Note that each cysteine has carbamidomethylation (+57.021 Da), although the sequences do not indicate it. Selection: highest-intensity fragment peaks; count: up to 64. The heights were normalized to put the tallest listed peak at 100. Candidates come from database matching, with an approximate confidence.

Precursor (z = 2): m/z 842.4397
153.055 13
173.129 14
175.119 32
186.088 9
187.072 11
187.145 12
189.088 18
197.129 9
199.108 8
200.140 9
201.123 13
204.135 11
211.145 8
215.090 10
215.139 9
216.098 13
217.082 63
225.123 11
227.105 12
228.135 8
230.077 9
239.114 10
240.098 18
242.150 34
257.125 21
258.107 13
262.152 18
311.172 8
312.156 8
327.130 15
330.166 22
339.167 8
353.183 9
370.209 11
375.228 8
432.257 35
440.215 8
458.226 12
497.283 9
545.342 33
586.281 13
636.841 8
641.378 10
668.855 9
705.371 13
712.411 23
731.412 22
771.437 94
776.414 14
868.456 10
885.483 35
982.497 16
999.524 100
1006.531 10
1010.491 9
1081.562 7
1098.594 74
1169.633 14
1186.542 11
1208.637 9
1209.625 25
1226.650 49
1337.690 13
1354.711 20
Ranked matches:
- SEIQQVNNPELGLSR: 99%
PTMs: none
Precursor error: +3.6 ppm
Matched intensity: 71%
Protein match: Palladin (PALLD, Q8WX93)
Position in protein: 582-596
Identified fragments:
ion	m/z
y9	999.524
y7	771.437
y10	1098.594
b2	217.082
y11	1226.650
y4	432.257
y8	885.483
int IQ	242.150
y5	545.342
y1	175.119
y11-NH3	1209.625
b3	330.166
int QQ	257.125
y12	1354.711
a2	189.088
y2	262.152
y9-NH3	982.497
int LS-CO	173.129
b5	586.281
int LS	201.123
y12-NH3	1337.690
b4	458.226
int PE	227.105
int IQQ	370.209
y8-NH3	868.456
y11-H2O	1208.637
b9	1010.491
y12-H2O 2+	668.855
int QV-CO	200.140
int QV	228.135
b3-H2O	312.156
b4-H2O	440.215
int PE-CO	199.108
y10-NH3	1081.562

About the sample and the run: This sample is of Homo sapiens origin. The sample: extract: multiplexed inhibitor bead enrichment, on-bead trypsin digestion; method: Q Exactive LC-MS/MS. MS/MS fragmentation: HCD.